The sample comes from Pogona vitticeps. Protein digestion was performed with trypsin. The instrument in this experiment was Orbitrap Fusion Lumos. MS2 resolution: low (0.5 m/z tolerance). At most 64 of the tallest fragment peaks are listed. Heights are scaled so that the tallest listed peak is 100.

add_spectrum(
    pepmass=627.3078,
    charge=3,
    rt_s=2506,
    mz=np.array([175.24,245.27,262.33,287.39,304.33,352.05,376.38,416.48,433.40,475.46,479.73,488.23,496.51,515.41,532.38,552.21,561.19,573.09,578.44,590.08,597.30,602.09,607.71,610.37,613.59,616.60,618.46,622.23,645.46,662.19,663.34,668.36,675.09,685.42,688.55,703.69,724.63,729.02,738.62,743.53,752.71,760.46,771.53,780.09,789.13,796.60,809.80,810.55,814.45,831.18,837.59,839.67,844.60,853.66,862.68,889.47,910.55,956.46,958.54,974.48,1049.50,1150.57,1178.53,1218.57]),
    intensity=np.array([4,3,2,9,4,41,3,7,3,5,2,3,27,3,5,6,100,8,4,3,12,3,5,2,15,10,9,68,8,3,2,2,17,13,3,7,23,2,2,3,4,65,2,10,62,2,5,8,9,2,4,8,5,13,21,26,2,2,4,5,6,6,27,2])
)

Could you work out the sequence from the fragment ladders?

Since the precursor at m/z 627.3078 has charge 3+, its neutral mass is 1878.902 Da.

y series, C-terminal end first, starting from the mass of water plus a proton (19.018):
y1 175.24: +156.22 = R
y2 262.33: +87.09 = S
y3 376.38: +114.05 = N
y4 475.46: +99.08 = V
From the last y ion up to MH+: 1404.45 = a gap that this step does not resolve

b ions read from the N-terminal end; the starting point is a proton (1.007):
b2 304.33: +303.32 = a gap consistent with F + R, or M(+15.99) + R
b3 433.40: +129.07 = E
b4 532.38: +98.98 = V
b5 645.46: +113.08 = L/I
b6 760.46: +115.00 = D
b7 889.47: +129.01 = E
b8 1049.50: +160.03 = C(+57.02)
b9 1178.53: +129.03 = E

From b 1178.53, y 475.46 and the neutral mass: 226.93 = a gap consistent with A + R, or K/Q + V, or L/I + N

Combined: <gap 303.32>EVLDEC[Carbamidomethyl]E<gap 226.93>VNSR. These steps give only the mass of each gap. Any L could be I.

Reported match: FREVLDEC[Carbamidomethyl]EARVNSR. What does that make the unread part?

303.32 Da is FR, whose residues add up to 303.170.
226.93 Da is AR, whose residues add up to 227.138.
Whole peptide: calculated 1878.901 Da, measured 1878.902.

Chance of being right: 0.99
Interpreted peaks: 175.24 y1; 262.33 y2; 304.33 b2; 352.05 y6^2+; 376.38 y3; 433.40 b3; 475.46 y4; 496.51 y8^2+; 532.38 b4; 561.19 y9^2+; 590.08 b9^2+; 616.60 b10-H2O^2+; 618.46 y10^2+; 645.46 b5; 675.09 y11^2+; 685.42 y6-NH3; 724.63 y12^2+; 760.46 b6; 780.09 y13-H2O^2+; 789.13 y13^2+; 814.45 y7-NH3; 853.66 b14^2+; 889.47 b7; 1049.50 b8; 1178.53 b9; 1218.57 y10-NH3